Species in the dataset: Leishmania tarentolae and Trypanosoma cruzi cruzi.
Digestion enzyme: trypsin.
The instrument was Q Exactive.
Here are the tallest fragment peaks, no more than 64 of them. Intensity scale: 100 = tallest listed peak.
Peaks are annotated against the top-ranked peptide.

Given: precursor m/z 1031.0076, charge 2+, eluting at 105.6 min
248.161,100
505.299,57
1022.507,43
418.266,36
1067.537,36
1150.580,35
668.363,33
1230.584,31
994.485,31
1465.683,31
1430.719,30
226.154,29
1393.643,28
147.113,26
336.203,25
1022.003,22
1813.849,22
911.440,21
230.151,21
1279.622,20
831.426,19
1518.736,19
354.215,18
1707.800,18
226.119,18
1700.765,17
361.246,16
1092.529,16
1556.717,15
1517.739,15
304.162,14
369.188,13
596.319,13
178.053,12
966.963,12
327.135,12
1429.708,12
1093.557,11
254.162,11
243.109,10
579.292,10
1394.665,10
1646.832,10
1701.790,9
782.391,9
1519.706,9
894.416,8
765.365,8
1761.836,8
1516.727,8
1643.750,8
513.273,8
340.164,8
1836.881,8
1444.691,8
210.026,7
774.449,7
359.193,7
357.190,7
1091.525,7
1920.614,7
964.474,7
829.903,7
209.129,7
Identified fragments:
- y1, 147.113
- y2, 248.161
- y3, 361.246
- y4, 418.266
- y5, 505.299
- y6, 668.363
- y7, 831.426
- y8, 994.485
- y9, 1093.557
- y10, 1150.580
- y11, 1279.622
- y12, 1465.683
- y14, 1707.800
- y16 2+, 966.963
- b2, 226.154
- b3, 354.215
- b5, 596.319
- b6, 782.391
- b7, 911.440
- b9, 1067.537
- b10, 1230.584
- b11, 1393.643
- b12, 1556.717
- b13, 1643.750
- b14, 1700.765
- b15, 1813.849
- y2-H2O, 230.151
- b2-NH3, 209.129
- b3-H2O, 336.203
- b5-NH3, 579.292
- b6-NH3, 765.365
- b7-NH3, 894.416
- parent-H2O 2+, 1022.003
- parent-NH3 2+, 1022.507
- internal-PQ, 226.119
- internal-QN, 243.109
- internal-YY, 327.135
- internal-PQN, 340.164
- internal-SGIT, 359.193
Best match: KPQNQWEGVYYYSGITK
Match confidence: high
Modifications: none
Chemical formula: C96H137N23O28
Calculated mass: 2060.0003 Da
Precursor mass error: +0.1 ppm
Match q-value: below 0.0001
Protein match: Pentacotripeptide-repeat region of PRORP domain-containing protein (LtaPh_2904451, A0A640KL19)
Precursor neutral mass: 2060.001 Da
Residues the ladder does not order: N4-Q5